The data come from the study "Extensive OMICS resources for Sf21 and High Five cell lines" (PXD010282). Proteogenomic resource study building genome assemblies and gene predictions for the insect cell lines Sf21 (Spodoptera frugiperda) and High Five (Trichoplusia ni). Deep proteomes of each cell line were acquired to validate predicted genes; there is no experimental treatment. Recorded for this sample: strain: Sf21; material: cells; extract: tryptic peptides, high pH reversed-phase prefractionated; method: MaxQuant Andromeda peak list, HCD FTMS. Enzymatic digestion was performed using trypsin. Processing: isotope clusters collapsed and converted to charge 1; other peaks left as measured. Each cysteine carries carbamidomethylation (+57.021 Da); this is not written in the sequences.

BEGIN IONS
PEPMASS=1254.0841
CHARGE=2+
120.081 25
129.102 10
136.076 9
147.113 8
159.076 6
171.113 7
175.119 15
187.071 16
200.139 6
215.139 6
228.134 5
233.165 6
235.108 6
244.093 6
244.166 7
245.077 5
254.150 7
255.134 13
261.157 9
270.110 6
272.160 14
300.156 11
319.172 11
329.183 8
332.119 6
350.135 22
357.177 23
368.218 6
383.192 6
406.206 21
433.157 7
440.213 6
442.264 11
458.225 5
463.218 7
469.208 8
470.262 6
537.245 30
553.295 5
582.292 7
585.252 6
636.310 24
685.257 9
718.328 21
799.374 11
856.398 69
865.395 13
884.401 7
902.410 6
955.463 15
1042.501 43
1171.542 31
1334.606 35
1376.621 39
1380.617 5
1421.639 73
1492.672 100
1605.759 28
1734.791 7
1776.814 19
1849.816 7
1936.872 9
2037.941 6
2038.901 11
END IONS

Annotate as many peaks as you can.
- 175.119: y1 +R
- 319.172: y3 +GS
- 406.206: y4 +S
- 537.245: y5 +M
- 636.310: y6 +V
- 799.374: y7 +Y
- 856.398: y8 +G
- 955.463: y9 +V
- 1042.501: y10 +S
- 1171.542: y11 +E
- 1334.606: y12 +Y
- 1421.639: y13 +S
- 1492.672: y14 +A
- 1605.759: y15 +I
- 1734.791: y16 +E
- 1849.816: y17 +D
- 1936.872: y18 +S
- 187.071: b2 +GE
- 300.156: b3 +I
- 357.177: b4 +G
- 470.262: b5 +L
- 902.410: b9
- 553.295: b6-H2O
- 884.401: b9-H2O
- 159.076: a2
- 272.160: a3
- 329.183: a4
- 442.264: a5
- 171.113: int. IG
- 215.139: int. LT
- 245.077: int. DE
- 433.157: int. TSDE
- 136.076: imm. Y

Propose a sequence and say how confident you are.
* GEIGLTSDEIASYESVGYVMSGSR	99%

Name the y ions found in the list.
y1, y3, y4, y5, y6, y7, y8, y9, y10, y11, y12, y13, y14, y15, y16, y17 and y18.

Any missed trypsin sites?
None present.

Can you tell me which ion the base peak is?
Identity of m/z 1492.672: y14 - the last 14 residues (ASYESVGYVMSGSR), charge 1+.

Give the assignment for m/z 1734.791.
m/z 1734.791 represents y16, namely the last 16 residues (EIASYESVGYVMSGSR), charge 1+.